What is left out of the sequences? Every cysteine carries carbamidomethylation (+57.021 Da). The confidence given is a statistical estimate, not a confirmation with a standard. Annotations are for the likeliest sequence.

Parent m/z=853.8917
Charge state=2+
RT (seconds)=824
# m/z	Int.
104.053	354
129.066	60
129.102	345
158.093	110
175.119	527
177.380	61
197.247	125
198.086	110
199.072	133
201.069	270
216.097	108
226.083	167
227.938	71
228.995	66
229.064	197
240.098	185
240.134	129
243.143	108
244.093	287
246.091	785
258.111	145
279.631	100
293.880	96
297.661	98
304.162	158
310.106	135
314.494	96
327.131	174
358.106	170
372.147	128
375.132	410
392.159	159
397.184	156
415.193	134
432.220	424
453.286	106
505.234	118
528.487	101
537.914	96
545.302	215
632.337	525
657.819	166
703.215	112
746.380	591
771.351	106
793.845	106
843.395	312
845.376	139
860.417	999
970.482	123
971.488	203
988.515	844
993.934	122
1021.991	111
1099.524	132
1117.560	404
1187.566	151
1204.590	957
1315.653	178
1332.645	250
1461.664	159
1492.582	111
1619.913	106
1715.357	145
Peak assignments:
  175.119 y(1) +R
  304.162 y(2) +E
  432.220 y(3) +Q
  545.302 y(4) +I
  632.337 y(5) +S
  746.380 y(6) +N
  860.417 y(7) +N
  988.515 y(8) +K
  1117.560 y(9) +E
  1204.590 y(10) +S
  1332.645 y(11) +Q
  246.091 b(2) +MN
  375.132 b(3) +E
  158.093 y(1)-17
  415.193 y(3)-17
  843.395 y(7)-17
  971.488 y(8)-17
  1187.566 y(10)-17
  657.819 y(11)-18^2+
  229.064 b(2)-17
  358.106 b(3)-17
  845.376 precursor-17^2+
  198.086 int(QS-18)
  216.097 int(QS)
  226.083 int(NE-18)
  240.098 int(EQ-18)
  243.143 int(KN)
  244.093 int(NE)
  258.111 int(EQ)
  104.053 imm. M
Possible sequences: {"MNEQSEKNNSIQER": "99%"}
Mods: none | Elemental formula: C66H111N23O28S | Theoretical neutral mass: 1705.7690 Da | Matched intensity: 70% | Bonds covered: 12 of 13 | Neutral mass: 1705.769 Da

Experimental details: Sample conditions: run type: standard. The technique used to fragment the peptides was HCD. The sample consists of synthetic peptides.